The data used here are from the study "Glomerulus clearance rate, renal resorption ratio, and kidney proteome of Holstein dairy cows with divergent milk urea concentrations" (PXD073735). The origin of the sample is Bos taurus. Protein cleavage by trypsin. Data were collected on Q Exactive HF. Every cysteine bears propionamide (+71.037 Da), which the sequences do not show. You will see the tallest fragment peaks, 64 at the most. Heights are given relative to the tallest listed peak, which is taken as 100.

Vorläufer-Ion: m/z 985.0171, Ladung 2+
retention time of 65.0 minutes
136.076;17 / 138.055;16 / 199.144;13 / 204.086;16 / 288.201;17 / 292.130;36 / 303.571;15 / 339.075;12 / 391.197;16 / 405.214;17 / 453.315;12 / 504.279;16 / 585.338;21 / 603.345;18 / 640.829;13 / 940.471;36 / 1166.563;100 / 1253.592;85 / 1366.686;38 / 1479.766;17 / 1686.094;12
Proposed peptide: VVYQLLSPEPEEPAELR (0.99)
Intensity explained: 82%
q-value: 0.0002
Taxon: Bos taurus
Termini: one end was not made by the enzyme
What each peak is:
- immonium Y, 136.08
- b(2), 199.14
- y(2), 288.20
- int(YQ), 292.13
- int(VYQ), 391.20
- int(YQL), 405.21
- int(VYQL), 504.28
- y(5), 585.34
- b(5), 603.35
- y(8), 940.47
- y(10), 1166.56
- y(11), 1253.59
- y(12), 1366.69
- y(13), 1479.77